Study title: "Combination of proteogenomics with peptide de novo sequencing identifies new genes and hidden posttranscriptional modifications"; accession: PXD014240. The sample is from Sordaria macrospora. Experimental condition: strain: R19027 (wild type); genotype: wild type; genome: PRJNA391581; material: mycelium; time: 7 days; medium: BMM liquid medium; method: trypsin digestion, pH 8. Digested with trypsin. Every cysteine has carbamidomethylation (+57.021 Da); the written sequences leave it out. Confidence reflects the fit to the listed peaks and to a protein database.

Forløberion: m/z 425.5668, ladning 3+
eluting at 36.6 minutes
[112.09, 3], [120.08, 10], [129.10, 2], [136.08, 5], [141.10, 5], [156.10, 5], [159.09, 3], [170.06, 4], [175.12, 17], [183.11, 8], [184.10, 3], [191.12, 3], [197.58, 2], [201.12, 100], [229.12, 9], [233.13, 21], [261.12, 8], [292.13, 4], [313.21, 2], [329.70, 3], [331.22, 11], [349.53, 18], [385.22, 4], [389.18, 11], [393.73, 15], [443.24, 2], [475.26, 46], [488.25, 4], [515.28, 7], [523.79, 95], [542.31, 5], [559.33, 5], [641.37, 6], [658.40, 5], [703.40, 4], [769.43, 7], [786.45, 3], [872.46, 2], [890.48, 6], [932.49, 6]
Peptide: DLPYQVVERR
Assignment confidence: confident, 99%
Calculated monoisotopic mass: 1273.6779 Da | Organism: Sordaria macrospora | Observed mass: 1273.679 Da | Order taken from the database: D1-L2, V7-E8
Peak annotations:
112.09  imm. R-NH3
136.08  imm. Y
175.12  y1
201.12  a2
229.12  b2
233.13  PY-CO internal
261.12  PY internal
292.13  YQ internal
313.21  y2-H2O
329.70  y5^2
331.22  y2
349.53  y8^3
385.22  y6-NH3^2
389.18  PYQ internal
393.73  y6^2
443.24  y3-NH3
475.26  y7^2
488.25  PYQV internal
515.28  y8-NH3^2
523.79  y8^2
542.31  y4-NH3
559.33  y4
641.37  y5-NH3
658.40  y5
769.43  y6-NH3
786.45  y6
932.49  y7-NH3